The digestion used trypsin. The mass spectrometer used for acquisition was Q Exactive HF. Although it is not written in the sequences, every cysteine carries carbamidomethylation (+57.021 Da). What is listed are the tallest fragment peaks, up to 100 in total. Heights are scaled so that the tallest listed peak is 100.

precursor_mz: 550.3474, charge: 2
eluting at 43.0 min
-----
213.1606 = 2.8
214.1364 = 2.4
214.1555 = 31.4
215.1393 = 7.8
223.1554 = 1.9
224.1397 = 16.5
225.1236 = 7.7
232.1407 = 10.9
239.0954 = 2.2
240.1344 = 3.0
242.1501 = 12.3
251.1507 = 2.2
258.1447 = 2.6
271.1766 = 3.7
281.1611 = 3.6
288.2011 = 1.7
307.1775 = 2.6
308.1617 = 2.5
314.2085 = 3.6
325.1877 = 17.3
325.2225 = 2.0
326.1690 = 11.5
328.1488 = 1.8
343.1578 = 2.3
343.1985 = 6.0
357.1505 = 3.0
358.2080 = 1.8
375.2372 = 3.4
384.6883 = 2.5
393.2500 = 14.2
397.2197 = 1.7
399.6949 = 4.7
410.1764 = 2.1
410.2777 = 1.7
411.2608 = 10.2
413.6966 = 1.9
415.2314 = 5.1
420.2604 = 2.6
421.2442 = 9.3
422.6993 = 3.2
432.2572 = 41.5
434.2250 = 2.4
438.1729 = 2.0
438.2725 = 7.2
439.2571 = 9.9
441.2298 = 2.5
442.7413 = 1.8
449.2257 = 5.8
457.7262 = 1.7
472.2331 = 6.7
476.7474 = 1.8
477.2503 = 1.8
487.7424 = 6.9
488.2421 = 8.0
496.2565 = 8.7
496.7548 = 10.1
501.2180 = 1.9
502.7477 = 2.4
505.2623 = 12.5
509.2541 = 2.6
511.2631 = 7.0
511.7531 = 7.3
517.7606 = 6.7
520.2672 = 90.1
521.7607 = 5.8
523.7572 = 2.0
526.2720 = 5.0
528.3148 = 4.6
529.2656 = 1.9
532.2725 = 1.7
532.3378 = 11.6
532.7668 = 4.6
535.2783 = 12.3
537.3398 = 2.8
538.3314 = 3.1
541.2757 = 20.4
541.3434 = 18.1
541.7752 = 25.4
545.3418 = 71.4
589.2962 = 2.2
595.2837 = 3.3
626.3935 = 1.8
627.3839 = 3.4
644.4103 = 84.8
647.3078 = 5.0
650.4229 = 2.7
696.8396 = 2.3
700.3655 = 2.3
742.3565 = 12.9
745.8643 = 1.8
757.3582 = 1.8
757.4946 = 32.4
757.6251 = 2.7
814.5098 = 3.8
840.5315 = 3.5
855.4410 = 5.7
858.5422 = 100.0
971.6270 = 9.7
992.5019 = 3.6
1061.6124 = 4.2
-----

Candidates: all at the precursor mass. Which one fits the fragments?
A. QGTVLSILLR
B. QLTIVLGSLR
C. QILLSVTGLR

The peptide is QLTIVLGSLR (B). b and y ions matched in the spectrum: 2 for A, 10 for B and 5 for C.

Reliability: very strong, 99%
Marked peaks: 213.16 -> int IV, 214.16 -> a(2), 215.14 -> int LT, 224.14 -> b(2)-H2O, 225.12 -> b(2)-NH3, 240.13 -> int LGS-H2O, 242.15 -> b(2), 258.14 -> int LGS, 271.18 -> y(2)-NH3, 288.20 -> y(2), 314.21 -> int TIV, 325.19 -> b(3)-H2O, 326.17 -> b(3)-NH3, 343.20 -> b(3), 358.21 -> y(3)-NH3, 375.24 -> y(3), 415.23 -> y(4)-NH3, 432.26 -> y(4), 438.27 -> b(4)-H2O, 439.26 -> b(4)-NH3, 528.31 -> y(5)-NH3, 537.34 -> b(5)-H2O, 541.34 -> precursor-H2O(2+), 545.34 -> y(5), 626.39 -> y(6)-H2O, 627.38 -> y(6)-NH3, 644.41 -> y(6), 650.42 -> b(6)-H2O, 757.49 -> y(7), 840.53 -> y(8)-H2O, 858.54 -> y(8), 971.63 -> y(9)